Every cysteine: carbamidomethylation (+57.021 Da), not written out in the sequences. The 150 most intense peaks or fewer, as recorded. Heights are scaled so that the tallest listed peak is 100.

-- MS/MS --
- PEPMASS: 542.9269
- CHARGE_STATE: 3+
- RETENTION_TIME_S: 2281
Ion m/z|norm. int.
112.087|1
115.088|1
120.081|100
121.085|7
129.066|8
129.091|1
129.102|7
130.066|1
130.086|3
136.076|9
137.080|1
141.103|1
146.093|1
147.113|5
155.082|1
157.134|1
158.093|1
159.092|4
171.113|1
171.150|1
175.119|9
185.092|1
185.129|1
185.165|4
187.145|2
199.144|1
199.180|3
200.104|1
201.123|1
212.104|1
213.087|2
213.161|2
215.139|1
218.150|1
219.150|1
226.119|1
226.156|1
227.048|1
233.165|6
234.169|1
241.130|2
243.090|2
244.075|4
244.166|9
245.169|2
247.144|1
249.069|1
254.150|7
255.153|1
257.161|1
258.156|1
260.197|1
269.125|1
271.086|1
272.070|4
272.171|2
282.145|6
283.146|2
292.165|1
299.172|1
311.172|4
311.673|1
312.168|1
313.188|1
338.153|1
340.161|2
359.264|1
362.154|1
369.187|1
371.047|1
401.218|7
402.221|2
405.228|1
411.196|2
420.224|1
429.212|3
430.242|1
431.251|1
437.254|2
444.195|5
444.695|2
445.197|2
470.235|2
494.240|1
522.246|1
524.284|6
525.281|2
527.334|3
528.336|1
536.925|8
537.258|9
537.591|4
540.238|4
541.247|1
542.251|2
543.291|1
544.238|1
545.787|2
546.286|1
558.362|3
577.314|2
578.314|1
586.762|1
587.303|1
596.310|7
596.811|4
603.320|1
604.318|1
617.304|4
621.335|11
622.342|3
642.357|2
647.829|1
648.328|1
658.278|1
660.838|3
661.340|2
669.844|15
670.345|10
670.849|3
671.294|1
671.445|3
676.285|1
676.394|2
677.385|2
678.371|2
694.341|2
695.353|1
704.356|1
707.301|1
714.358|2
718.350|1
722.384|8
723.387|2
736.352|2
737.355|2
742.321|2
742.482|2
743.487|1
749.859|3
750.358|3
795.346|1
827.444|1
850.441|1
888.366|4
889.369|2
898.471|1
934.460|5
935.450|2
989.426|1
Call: QCFTRPDTPSYVR (99%)
Monoisotopic mass: 1625.7620 Da; Precursor error: -1.9 ppm; Intensity explained: 58%; Bond coverage: 10 of 12; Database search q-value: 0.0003; Order not fixed by the main ion series: P6-D7, Y11-V12
Fragment annotation:
y1: 175.119
y3: 437.254
y4: 524.284
y5: 621.335
y5++: 311.172
y6: 722.384
y8: 934.460
y9++: 545.787
y10++: 596.310
y11++: 669.844
y12++: 749.859
y1-NH3: 158.093
y2-NH3: 257.161
y3-NH3: 420.224
y5-H2O: 603.320
y10-H2O++: 587.303
y11-H2O++: 660.838
b2-H2O: 271.086
b2-NH3: 272.070
b5-NH3: 676.285
b5-H2O++: 338.153
b7-NH3: 888.366
b7-H2O++: 444.195
b10-H2O++: 586.762
prec-H2O+++: 536.925
PS internal: 185.092
PD internal: 213.087
TR internal: 258.156
RPD internal: 369.187
FTR internal: 405.228
TRPD internal: 470.235
imm. R-NH3: 112.087
imm. F: 120.081
imm. Y: 136.076
imm. F 13C: 121.085
imm. Y 13C: 137.080
y5++ 13C: 311.673
b7-H2O++ 13C: 444.695
b7-H2O++ 13C2: 445.197
prec-H2O+++ 13C: 537.258
prec-H2O+++ 13C2: 537.591
y9++ 13C: 546.286
y10++ 13C: 596.811
y5 13C: 622.342
y11-H2O++ 13C: 661.340
y11++ 13C: 670.345
y11++ 13C2: 670.849
y6 13C: 723.387
y12++ 13C: 750.358
b7-NH3 13C: 889.369

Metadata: Material from Trichuris suis was analysed. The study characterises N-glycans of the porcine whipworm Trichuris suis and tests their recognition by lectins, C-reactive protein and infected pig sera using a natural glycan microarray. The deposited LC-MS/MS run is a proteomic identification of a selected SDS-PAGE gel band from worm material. Enzyme: trypsin. The peptides were measured on Q Exactive.